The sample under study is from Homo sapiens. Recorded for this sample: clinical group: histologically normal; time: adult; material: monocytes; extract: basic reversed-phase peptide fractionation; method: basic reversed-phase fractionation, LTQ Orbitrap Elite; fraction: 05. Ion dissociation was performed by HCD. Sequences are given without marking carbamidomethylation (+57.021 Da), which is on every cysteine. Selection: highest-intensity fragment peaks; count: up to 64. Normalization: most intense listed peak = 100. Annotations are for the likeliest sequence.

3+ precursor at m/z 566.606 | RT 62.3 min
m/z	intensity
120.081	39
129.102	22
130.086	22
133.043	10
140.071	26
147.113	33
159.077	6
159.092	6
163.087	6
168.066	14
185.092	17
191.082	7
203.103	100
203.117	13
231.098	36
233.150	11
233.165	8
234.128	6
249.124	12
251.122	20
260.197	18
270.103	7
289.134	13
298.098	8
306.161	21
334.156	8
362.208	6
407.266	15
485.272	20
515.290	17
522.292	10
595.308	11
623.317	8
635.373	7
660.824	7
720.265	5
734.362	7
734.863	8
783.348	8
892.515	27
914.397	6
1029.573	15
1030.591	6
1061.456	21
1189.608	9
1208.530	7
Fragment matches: y(1) at 147.113, y(2) at 260.197, y(3) at 407.266, y(4) at 522.292, y(5) at 635.373, y(8) at 892.515, y(9) at 1029.573, y(9)^2+ at 515.290, y(10) at 1189.608, y(10)^2+ at 595.308, y(11)^2+ at 660.824, y(12)^2+ at 734.362, b(2) at 231.098, y(1)-18 at 129.102, y(1)-17 at 130.086, a(2) at 203.103, int(CH-28) at 270.103, int(CH) at 298.098, immonium F at 120.081, immonium C(cam) at 133.043, y(12)^2+ iso1 at 734.863
Proposed peptide: TEFMCHGSLLDFLK
Match probability: 99%
Modifications: only the fixed ones
Elemental formula: C76H116N18O22S2
Calculated monoisotopic mass: 1696.7953 Da
Share of listed intensity explained: 60%
Protein match: Tyrosine-protein kinase Fgr (FGR, P09769)
Residues: 334-347
Protein's organism: Homo sapiens
Neutral mass: 1696.796 Da